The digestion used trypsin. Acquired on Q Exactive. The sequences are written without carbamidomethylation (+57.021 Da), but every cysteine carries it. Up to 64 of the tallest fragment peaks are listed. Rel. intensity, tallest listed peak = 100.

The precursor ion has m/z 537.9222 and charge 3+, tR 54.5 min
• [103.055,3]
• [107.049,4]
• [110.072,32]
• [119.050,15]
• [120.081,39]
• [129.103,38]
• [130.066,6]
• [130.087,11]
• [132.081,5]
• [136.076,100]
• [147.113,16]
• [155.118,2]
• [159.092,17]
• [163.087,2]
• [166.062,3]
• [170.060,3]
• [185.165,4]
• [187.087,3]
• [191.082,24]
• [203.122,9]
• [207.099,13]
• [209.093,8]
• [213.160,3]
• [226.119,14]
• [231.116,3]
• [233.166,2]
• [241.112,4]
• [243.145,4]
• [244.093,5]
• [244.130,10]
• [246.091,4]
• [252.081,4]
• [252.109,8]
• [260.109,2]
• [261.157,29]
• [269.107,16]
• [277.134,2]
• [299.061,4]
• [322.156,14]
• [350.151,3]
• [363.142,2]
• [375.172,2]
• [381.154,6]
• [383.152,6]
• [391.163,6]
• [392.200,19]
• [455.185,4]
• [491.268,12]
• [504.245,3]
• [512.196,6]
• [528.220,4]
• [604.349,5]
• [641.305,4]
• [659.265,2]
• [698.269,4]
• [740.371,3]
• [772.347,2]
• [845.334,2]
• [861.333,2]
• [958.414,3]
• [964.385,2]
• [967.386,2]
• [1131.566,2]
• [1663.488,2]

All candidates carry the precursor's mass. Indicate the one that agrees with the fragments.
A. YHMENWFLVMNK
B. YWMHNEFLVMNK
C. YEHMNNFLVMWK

The answer is YWMHNEFLVMNK, option B. Compare the matched b and y ions: 6 for A, 8 for B and 1 for C.

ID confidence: 0.99
Annotated peaks: 110.072 = imm. H, 120.081 = imm. F, 129.103 = y1-H2O, 130.087 = y1-NH3, 136.076 = imm. Y, 147.113 = y1, 159.092 = imm. W, 185.165 = int LV-CO, 203.122 = int VM-CO, 213.160 = int LV, 231.116 = int VM, 241.112 = int MH-CO, 243.145 = y2-H2O, 244.093 = int NE, 244.130 = y2-NH3, 246.091 = int MN, 252.109 = int HN, 261.157 = y2, 269.107 = int MH, 322.156 = a2, 350.151 = b2, 363.142 = int HNE-H2O, 375.172 = y3-NH3, 381.154 = int HNE, 383.152 = int MHN, 391.163 = int NEF, 392.200 = y3, 455.185 = int WMH, 491.268 = y4, 504.245 = int NEFL, 512.196 = int MHNE, 528.220 = int HNEF, 604.349 = y5, 861.333 = b6, 1131.566 = y9